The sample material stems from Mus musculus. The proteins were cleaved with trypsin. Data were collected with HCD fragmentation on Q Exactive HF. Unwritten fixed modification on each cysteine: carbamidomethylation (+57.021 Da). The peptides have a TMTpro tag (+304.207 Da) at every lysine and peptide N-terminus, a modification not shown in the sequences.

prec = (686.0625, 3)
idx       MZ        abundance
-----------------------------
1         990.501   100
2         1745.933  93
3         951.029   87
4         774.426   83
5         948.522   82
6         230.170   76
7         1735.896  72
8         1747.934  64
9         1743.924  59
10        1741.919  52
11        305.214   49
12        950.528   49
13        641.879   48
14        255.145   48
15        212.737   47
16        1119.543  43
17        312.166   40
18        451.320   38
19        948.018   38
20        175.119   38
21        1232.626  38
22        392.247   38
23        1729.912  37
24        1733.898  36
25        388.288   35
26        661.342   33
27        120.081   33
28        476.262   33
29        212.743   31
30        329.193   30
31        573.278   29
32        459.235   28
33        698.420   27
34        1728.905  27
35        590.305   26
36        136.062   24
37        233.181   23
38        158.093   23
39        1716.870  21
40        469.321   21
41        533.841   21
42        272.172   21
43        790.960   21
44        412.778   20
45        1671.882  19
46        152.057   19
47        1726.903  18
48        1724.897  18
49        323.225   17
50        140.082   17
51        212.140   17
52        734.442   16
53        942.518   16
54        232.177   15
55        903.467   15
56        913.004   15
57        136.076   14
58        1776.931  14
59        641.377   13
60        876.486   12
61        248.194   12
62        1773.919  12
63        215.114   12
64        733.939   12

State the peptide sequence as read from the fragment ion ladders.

The precursor at m/z 686.0625 with charge 3+ has a neutral mass of 2055.166 Da.

For the y series, read from the C-terminus and start from water plus a proton (19.018):
y1 175.119: +156.101 = R
y2 272.172: +97.053 = P
y3 329.193: +57.021 = G
y4 476.262: +147.069 = F
y5 590.305: +114.043 = N
y6 661.342: +71.037 = A
y7 774.426: +113.084 = L/I
y8 903.467: +129.041 = E
y9 990.501: +87.034 = S
y10 1119.543: +129.042 = E
y11 1232.626: +113.083 = L/I
Delta (MH+ - last y): 823.55 = a gap consistent with K(+304.21) + S, after taking off the terminal +304.21

From these steps alone: (823.55 Da)LESELANFGPR. Read L as L or I.

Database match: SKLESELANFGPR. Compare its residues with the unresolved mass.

Gap 823.55 -> [+304.2071]-SK[+304.2071] (823.541)
Its calculated mass is 2055.161 Da, and the precursor gives 2055.166.

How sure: 0.99
Fragment matches:
* 175.12 = y1
* 272.17 = y2
* 329.19 = y3
* 476.26 = y4
* 590.31 = y5
* 661.34 = y6
* 774.43 = y7
* 903.47 = y8
* 990.50 = y9
* 1119.54 = y10
* 1232.63 = y11
* 392.25 = b1
* 412.78 = b2++
* 469.32 = b3++
* 533.84 = b4++
* 641.88 = b6++
* 698.42 = b7++
* 733.94 = b8++
* 790.96 = b9++
* 158.09 = y1-NH3
* 255.15 = y2-NH3
* 312.17 = y3-NH3
* 459.24 = y4-NH3
* 573.28 = y5-NH3
* 120.08 = immonium F
* 305.21 = tag ion
* 734.44 = b8++ isotope